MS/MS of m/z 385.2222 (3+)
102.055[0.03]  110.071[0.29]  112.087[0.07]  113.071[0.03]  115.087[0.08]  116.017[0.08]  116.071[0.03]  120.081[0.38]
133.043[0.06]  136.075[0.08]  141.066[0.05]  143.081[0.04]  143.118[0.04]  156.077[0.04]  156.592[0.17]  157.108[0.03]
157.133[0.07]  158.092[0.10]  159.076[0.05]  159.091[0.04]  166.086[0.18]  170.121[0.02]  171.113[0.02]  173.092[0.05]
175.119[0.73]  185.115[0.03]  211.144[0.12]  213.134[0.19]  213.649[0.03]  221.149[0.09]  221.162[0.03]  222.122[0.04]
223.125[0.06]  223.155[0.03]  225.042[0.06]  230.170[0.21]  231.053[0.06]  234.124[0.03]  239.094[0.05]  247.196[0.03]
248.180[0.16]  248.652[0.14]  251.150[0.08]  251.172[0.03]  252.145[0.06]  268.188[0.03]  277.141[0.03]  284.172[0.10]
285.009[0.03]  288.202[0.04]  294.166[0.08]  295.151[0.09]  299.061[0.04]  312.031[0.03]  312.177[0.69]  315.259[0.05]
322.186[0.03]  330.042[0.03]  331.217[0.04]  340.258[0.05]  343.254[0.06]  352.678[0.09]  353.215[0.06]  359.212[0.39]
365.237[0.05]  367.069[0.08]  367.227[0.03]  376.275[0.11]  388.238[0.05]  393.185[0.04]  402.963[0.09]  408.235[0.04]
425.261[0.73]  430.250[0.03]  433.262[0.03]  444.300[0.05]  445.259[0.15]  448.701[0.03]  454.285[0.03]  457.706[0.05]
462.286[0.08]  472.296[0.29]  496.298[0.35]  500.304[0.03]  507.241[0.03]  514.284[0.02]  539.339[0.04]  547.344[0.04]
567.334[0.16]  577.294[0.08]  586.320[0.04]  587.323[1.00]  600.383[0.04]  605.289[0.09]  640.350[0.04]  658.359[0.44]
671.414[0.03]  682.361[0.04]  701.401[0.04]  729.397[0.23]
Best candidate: (+229.16)-ELDAALHR
Confidence in the match: 99%
Formula: C47[13C]4H85N14[15N]O15; Precursor error: -0.6 ppm; Bond coverage: 7 of 7; Measured neutral mass: 1152.645 Da
Marked peaks:
* 175.119 = y1
* 312.177 = y2
* 156.592 = y2++
* 425.261 = y3
* 213.134 = y3++
* 496.298 = y4
* 248.652 = y4++
* 567.334 = y5
* 284.172 = y5++
* 682.361 = y6
* 359.212 = b1
* 472.296 = b2
* 587.323 = b3
* 658.359 = b4
* 729.397 = b5
* 157.108 = y1-H2O
* 158.092 = y1-NH3
* 294.166 = y2-H2O
* 295.151 = y2-NH3
* 408.235 = y3-NH3
* 454.285 = b2-H2O
* 640.350 = b4-H2O
* 331.217 = a1
* 444.300 = a2
* 701.401 = a5
* 115.087 = AA-CO internal
* 143.081 = AA internal
* 223.155 = LH-CO internal
* 251.150 = LH internal
* 322.186 = ALH internal
* 102.055 = imm(E)
* 110.071 = imm(H)
* 112.087 = imm(R-NH3)
* 230.170 = intact tag

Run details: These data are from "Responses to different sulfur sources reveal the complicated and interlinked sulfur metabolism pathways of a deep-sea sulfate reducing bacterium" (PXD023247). The sample was obtained from Oceanidesulfovibrio marinus. Conditions of this sample: run type: fraction series; strain: CS1; material: cells. The digesting enzyme was trypsin. MS instrument: Q Exactive Plus | fragmentation: HCD.